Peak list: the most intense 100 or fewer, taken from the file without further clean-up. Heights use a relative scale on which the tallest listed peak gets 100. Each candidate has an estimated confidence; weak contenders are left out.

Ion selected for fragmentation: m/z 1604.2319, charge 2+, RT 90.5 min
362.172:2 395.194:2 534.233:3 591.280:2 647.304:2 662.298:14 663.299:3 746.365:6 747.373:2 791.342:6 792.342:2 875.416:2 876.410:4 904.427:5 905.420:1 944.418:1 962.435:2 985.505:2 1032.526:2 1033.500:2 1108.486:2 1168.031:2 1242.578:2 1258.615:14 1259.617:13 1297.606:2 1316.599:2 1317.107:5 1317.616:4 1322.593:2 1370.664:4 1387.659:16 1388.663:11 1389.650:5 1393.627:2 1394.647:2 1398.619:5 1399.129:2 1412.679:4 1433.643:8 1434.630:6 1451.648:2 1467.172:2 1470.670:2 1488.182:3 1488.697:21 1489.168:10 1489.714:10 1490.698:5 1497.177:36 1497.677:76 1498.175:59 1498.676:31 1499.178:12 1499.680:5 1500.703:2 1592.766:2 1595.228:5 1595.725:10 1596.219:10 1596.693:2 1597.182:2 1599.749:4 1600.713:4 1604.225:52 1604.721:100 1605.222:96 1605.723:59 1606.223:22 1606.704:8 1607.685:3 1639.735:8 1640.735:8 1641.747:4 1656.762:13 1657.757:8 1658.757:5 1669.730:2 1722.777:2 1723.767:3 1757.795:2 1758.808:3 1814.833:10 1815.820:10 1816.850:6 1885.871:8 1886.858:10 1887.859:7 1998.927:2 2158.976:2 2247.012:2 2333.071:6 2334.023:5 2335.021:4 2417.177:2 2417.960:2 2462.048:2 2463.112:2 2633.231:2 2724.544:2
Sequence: VDPTYGLESSC(+57.02)IAGTGPDEPEKLEGAEEEK
Conf.: almost certain
Chemical formula: C135H211N33O55S
Calculated mass: 3206.4449 Da
Precursor error: +1.4 ppm
Cleavages seen: 19 of 29
Taxon: Homo sapiens
Measured neutral mass: 3206.449 Da
Order taken from the database: V1-D2, P3-Y5, G6-L7, P17-D18, P20-E21, G25-A26, E27-K30
Peak annotations: int PTY = 362.172, b4-H2O = 395.194, y4 = 534.233, y6 = 662.298, y6 isotope = 663.299, b7 = 746.365, b7 isotope = 747.373, y7 = 791.342, y7 isotope = 792.342, b8 = 875.416, y8 = 904.427, b9 = 962.435, y9 = 1032.526, y11 = 1258.615, y11 isotope = 1259.617, y25²⁺ = 1316.599, y25²⁺ isotope = 1317.107, y25²⁺ 2nd isotope = 1317.616, b12 = 1322.593, y12 = 1387.659, y12 isotope = 1388.663, b13 = 1393.627, y28-H2O²⁺ = 1488.182, y28²⁺ = 1497.177, y28²⁺ isotope = 1497.677, y28²⁺ 2nd isotope = 1498.175, y28²⁺ 3rd isotope = 1498.676, precursor-H2O²⁺ = 1595.228, precursor-H2O²⁺ isotope = 1595.725, precursor-H2O²⁺ 2nd isotope = 1596.219, y14 = 1599.749, precursor²⁺ = 1604.225, precursor²⁺ isotope = 1604.721, precursor²⁺ 2nd isotope = 1605.222, precursor²⁺ 3rd isotope = 1605.723, y15-NH3 = 1639.735, y15-NH3 isotope = 1640.735, y15-NH3 2nd isotope = 1641.747, y15 = 1656.762, y15 isotope = 1657.757, y15 2nd isotope = 1658.757, y16 = 1757.795, y16 isotope = 1758.808, y17 = 1814.833, y18 = 1885.871, y19 = 1998.927, y20 = 2158.976, y22 = 2333.071, y23 = 2462.048

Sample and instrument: The specimen is from Homo sapiens. Conditions of this sample: strain: K562; treatment: none (nuclear proteome); extract: nuclear extract, FASP digest; method: label-free, SAX fractionation; fraction: SAX pH 3. Cleaved with trypsin. Fragmentation method: HCD.